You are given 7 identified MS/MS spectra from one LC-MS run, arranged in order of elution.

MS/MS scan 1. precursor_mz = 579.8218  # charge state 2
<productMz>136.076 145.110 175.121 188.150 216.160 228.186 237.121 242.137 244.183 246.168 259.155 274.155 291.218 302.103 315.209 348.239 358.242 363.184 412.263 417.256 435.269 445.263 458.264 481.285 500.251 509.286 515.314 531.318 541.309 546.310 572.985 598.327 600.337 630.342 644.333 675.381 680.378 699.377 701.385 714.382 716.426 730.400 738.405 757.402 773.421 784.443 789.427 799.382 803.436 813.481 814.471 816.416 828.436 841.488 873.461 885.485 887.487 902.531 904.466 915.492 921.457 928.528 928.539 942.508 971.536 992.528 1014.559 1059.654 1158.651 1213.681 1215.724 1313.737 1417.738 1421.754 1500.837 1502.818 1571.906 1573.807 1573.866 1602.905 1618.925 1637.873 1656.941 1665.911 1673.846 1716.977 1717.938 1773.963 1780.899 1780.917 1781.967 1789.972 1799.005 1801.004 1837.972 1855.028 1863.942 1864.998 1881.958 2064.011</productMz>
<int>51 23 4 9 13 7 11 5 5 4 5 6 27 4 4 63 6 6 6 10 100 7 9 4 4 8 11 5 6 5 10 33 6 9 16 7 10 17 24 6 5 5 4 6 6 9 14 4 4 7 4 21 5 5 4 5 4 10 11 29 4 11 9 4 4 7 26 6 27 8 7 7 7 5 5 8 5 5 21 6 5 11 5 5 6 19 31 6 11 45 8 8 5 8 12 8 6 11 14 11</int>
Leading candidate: (+144.10)-VVDGEIQVR
Conf.: 90%
Modified residues: an iTRAQ 4-plex tag on the N-terminus; Error: -20.3 ppm; Bonds covered: 6 of 8; Residues whose order the peaks leave open: G4-E5, I6-Q7
Interpreted peaks: {"y1": 175.121, "y6": 701.385, "y7": 816.416, "y8": 915.492, "b5": 644.333, "b7": 885.485, "y7-NH3": 799.382, "p": 1158.651, "whole tag": 145.110}

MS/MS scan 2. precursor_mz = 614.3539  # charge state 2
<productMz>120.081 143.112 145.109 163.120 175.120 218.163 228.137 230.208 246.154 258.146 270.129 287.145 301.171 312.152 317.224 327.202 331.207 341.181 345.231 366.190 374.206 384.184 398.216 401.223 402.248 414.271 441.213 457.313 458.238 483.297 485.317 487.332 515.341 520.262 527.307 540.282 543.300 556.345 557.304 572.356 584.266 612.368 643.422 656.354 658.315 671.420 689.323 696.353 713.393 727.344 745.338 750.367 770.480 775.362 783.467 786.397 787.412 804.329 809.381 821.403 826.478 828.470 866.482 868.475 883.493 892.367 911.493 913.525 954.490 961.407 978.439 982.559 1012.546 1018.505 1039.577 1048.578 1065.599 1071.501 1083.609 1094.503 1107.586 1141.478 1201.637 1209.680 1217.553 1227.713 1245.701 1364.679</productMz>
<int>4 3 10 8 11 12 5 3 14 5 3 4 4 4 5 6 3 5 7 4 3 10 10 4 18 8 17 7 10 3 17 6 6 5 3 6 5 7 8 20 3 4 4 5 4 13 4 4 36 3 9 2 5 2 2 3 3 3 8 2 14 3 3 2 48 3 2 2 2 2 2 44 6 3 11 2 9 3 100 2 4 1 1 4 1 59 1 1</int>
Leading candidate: (+144.10)-TVGIGVVGPER
Conf.: 99%
Modified residues: an iTRAQ 4-plex tag on the N-terminus; Error: -14.0 ppm; Bonds covered: 8 of 10; Residues whose order the peaks leave open: G8-E10
Interpreted peaks: {"y1": 175.120, "y4": 458.238, "y5": 557.304, "y7": 713.393, "y8": 826.478, "y9": 883.493, "y10": 982.559, "b1": 246.154, "b2": 345.231, "b3": 402.248, "b4": 515.341, "b5": 572.356, "b6": 671.420, "b7": 770.480, "y3-NH3": 384.184, "y4-NH3": 441.213, "y5-NH3": 540.282, "y9-NH3": 866.482, "a1": 218.163, "a4": 487.332, "a6": 643.422, "p": 1227.713, "int VGIG": 327.202, "whole tag": 145.109}

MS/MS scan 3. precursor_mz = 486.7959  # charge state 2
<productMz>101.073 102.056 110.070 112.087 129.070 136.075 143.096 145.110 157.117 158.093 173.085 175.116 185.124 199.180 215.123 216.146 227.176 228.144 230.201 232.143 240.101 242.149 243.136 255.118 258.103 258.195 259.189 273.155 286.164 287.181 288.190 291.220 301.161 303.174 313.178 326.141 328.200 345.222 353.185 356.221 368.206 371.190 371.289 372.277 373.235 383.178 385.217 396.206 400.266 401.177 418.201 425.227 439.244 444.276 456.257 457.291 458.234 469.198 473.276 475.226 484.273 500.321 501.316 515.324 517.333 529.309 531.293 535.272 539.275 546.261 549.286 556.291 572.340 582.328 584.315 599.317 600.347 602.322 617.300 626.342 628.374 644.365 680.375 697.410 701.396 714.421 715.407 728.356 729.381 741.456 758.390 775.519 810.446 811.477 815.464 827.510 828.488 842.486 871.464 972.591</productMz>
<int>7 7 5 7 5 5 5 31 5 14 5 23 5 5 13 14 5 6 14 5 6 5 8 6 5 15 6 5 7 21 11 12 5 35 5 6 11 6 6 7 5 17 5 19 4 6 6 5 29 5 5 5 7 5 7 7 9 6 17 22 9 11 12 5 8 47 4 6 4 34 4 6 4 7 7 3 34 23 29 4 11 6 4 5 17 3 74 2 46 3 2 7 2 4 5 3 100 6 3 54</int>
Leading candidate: (+144.10)-ILEQLGR
Conf.: 99%
Modified residues: an iTRAQ 4-plex tag on the N-terminus; Error: -11.6 ppm; Bonds covered: 6 of 6; Residues whose order the peaks leave open: none
Interpreted peaks: {"y1": 175.116, "y2": 232.143, "y3": 345.222, "y4": 473.276, "y5": 602.322, "y6": 715.407, "b1": 258.195, "b3": 500.321, "b4": 628.374, "b5": 741.456, "y1-NH3": 158.093, "y3-NH3": 328.200, "y4-NH3": 456.257, "y5-H2O": 584.315, "y6-H2O": 697.410, "a1": 230.201, "p": 972.591, "int LEQ": 371.190, "int LEQL": 484.273, "imm. R-NH3": 112.087, "whole tag": 145.110}
Probable co-eluting peptide: (+144.10)-AALEAELAAGDGAR, 3+, precursor 486.92. Ions: b2 287.181, y3 303.174, b3 400.266, y4 418.201, y5 475.226, b4 529.309, y6 546.261, b5 600.347, y7 617.300, b6 729.381

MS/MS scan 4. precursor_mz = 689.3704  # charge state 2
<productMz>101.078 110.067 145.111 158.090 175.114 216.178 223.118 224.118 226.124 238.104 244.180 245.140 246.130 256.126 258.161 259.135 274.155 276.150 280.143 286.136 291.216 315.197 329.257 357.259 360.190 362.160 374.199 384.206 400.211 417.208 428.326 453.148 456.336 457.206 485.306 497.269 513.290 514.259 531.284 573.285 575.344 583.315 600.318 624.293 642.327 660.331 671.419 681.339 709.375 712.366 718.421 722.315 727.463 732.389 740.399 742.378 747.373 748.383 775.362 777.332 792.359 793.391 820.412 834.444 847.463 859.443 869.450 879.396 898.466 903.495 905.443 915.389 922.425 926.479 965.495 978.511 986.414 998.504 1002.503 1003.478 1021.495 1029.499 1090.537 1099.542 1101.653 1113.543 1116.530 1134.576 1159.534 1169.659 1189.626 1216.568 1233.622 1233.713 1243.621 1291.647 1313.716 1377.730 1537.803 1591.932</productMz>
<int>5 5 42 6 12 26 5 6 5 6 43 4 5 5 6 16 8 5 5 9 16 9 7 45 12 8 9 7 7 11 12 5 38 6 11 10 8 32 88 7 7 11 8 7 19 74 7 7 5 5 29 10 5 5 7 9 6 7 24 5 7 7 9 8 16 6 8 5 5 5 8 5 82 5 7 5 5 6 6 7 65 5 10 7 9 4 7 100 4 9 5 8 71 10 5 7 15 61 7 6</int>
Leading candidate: (+144.10)-VLVFDEPGTTR
Conf.: 99%
Modified residues: an iTRAQ 4-plex tag on the N-terminus; Error: -11.5 ppm; Bonds covered: 6 of 10; Residues whose order the peaks leave open: P7-R11
Interpreted peaks: {"y5": 531.284, "y6": 660.331, "y7": 775.362, "y8": 922.425, "y9": 1021.495, "y10": 1134.576, "b1": 244.180, "b2": 357.259, "b3": 456.336, "b5": 718.421, "b6": 847.463, "y1-NH3": 158.090, "y2-H2O": 258.161, "y3-NH3": 360.190, "y4-NH3": 417.208, "y5-NH3": 514.259, "y6-H2O": 642.327, "y9-H2O": 1003.478, "whole tag": 145.111}

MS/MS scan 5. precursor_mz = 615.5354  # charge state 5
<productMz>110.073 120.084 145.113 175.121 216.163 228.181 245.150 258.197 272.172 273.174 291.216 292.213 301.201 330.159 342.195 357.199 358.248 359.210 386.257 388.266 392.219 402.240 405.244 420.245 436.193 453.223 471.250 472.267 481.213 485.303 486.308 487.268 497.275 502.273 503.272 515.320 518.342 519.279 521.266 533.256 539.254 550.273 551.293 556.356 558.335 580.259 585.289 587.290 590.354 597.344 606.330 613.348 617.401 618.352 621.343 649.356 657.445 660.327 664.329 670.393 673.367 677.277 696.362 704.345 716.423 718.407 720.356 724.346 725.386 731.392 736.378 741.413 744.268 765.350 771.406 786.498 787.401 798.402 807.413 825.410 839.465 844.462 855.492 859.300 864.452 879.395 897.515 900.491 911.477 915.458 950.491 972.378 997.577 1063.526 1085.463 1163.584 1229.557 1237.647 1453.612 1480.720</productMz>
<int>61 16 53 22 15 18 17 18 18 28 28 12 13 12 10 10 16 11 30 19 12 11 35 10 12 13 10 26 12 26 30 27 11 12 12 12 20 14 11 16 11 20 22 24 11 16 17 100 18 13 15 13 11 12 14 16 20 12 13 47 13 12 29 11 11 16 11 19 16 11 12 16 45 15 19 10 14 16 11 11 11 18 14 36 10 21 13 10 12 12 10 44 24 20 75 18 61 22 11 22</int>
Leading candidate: (+144.10)-VGGNDHLLGELNHRGDALM(+15.99)QELK(+144.10)PR
Conf.: 90%
Modified residues: an iTRAQ 4-plex tag on the N-terminus, oxidation on M19 and an iTRAQ 4-plex tag on K23; Error: +9.0 ppm; Bonds covered: 9 of 24; Residues whose order the peaks leave open: V1-G2, G3-N4, L7-A17, L18-Q20, L22-K23
Interpreted peaks: {"y1": 175.121, "y2": 272.172, "y4": 657.445, "y5": 786.498, "b2": 301.201, "b4": 472.267, "b5": 587.290, "b6": 724.346, "b17++": 950.491, "y6-NH3": 897.515, "imm. H": 110.073}

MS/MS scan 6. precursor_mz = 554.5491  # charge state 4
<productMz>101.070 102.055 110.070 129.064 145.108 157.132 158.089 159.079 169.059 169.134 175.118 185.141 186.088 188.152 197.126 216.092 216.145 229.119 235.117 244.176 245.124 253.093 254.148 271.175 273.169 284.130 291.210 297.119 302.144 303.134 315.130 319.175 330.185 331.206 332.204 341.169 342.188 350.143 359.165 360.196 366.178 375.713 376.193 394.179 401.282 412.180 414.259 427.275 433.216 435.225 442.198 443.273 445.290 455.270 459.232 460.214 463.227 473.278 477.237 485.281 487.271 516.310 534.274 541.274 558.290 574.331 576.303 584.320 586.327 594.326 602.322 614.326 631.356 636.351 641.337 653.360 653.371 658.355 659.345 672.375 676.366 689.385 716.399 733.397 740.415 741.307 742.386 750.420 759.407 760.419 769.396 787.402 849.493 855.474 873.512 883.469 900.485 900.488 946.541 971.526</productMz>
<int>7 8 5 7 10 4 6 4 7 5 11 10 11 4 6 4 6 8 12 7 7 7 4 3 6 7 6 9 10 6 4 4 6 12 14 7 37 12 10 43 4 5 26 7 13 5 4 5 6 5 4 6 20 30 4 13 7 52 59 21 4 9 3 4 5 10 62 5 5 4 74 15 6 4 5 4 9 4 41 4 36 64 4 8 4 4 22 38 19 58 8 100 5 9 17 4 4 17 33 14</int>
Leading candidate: (+144.10)-VSPGEQLVEGQPVPHDILR as its M+1 isotope
Conf.: 90%
Modified residues: an iTRAQ 4-plex tag on the N-terminus; Bonds covered: 13 of 18; Residues whose order the peaks leave open: P3-G4, V8-Q11
Interpreted peaks: {"y1": 175.118, "y3": 401.282, "y4": 516.310, "y5": 653.371, "y6": 750.420, "y6++": 375.713, "y7": 849.493, "y8": 946.541, "b1": 244.176, "b2": 331.206, "b4": 485.281, "b5": 614.326, "b6": 742.386, "b7": 855.474, "y1-NH3": 158.089, "y2-NH3": 271.175, "y5-NH3": 636.351, "y6-NH3": 733.397, "a5": 586.327, "imm. Q": 101.070, "imm. E": 102.055, "imm. H": 110.070, "whole tag": 145.108}
Probable co-eluting peptide: (+144.10)-AGSLEGQLALVTGGSR, 3+, precursor 553.97. Ions: b3 360.196, y4 376.193, b4 473.278, y5 477.237, y6 576.303, b5 602.322, b6 659.345, y7 689.385, b7 787.402, y9 873.512, b8 900.485, b9 971.526

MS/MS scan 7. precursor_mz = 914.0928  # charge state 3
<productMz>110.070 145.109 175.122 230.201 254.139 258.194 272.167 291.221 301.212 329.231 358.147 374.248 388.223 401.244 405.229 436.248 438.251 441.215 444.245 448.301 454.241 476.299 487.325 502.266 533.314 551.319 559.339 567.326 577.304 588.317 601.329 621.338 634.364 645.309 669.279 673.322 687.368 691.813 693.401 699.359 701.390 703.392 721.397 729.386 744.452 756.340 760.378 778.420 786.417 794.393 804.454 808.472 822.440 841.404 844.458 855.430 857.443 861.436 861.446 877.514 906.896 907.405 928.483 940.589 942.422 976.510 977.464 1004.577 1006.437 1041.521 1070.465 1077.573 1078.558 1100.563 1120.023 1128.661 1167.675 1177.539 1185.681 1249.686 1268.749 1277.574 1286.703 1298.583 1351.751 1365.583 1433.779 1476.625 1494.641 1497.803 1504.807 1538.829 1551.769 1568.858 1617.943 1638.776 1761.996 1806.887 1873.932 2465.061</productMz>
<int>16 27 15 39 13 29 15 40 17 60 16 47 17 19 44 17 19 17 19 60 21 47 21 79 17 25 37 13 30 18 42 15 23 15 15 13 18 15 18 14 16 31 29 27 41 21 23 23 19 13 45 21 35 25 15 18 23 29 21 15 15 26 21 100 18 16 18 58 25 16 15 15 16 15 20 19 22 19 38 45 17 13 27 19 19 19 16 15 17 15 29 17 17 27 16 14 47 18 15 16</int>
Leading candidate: (+144.10)-LEDVQQAMAVEFGSDDAGRGDMVR
Conf.: 99%
Modified residues: an iTRAQ 4-plex tag on the N-terminus; Error: -5.4 ppm; Bonds covered: 12 of 23; Residues whose order the peaks leave open: M8-V10, F12-D16, A17-D21, M22-V23
Interpreted peaks: {"y1": 175.122, "y3": 405.229, "y8": 861.436, "y13++": 691.813, "y14++": 756.340, "y17++": 906.896, "y18++": 942.422, "y19++": 1006.437, "y20++": 1070.465, "y21++": 1120.023, "y22++": 1177.539, "b1": 258.194, "b3": 502.266, "b4": 601.329, "b5": 729.386, "b6": 857.443, "b7": 928.483, "y13-NH3": 1365.583, "y14-NH3": 1494.641, "y23-H2O": 2465.061, "b8-H2O": 1041.521, "a1": 230.201, "whole tag": 145.109, "y17++ isotope": 907.405}

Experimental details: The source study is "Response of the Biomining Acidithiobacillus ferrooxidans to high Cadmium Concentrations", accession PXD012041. Taxonomy: Acidithiobacillus ferrooxidans ATCC 53993. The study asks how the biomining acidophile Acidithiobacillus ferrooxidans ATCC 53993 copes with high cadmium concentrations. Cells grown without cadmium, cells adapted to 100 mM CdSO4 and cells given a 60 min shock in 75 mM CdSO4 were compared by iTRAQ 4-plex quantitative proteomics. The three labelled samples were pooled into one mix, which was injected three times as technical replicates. Sample conditions: strain: ATCC 53993; material: cells; itraq mix: control (114), adapted to 100 mM CdSO4 (115), 60 min shock in 75 mM CdSO4 (116). The protease used was trypsin. Instrument of acquisition: TripleTOF 5600.